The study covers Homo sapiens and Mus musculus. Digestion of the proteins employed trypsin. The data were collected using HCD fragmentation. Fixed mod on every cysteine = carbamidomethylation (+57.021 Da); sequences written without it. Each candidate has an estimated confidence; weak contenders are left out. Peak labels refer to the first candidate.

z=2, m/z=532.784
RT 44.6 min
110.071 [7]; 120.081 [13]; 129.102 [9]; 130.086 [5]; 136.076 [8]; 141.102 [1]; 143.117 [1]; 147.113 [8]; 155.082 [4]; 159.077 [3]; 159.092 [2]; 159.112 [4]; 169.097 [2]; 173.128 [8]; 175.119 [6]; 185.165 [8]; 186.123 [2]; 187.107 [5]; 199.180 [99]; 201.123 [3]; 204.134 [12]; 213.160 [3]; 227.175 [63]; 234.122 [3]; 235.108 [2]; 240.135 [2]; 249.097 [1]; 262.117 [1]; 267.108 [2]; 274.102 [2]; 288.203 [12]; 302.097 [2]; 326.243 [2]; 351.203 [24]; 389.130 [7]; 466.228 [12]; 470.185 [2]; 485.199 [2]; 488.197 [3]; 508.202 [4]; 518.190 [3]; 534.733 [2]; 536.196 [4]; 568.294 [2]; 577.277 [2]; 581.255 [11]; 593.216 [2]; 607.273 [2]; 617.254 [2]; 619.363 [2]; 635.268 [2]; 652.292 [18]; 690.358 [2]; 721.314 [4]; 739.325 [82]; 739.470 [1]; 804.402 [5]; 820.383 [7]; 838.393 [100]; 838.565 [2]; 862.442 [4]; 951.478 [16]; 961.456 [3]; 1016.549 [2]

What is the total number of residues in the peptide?
Peptide length = 10 residues.

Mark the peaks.
147.113 y1, 204.134 y2, 351.203 y3, 466.228 y4, 581.255 y5, 652.292 y6, 739.325 y7, 838.393 y8, 951.478 y9, 227.175 b2, 326.243 b3, 129.102 y1-H2O, 130.086 y1-NH3, 186.123 y2-H2O, 187.107 y2-NH3, 635.268 y6-NH3, 721.314 y7-H2O, 820.383 y8-H2O, 199.180 a2, 159.077 int(SA), 185.165 int(LV-CO), 213.160 int(LV), 274.102 int(SAD), 302.097 int(ADD), 389.130 int(SADD), 120.081 F immonium

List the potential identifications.
LLVSADDFGK (high)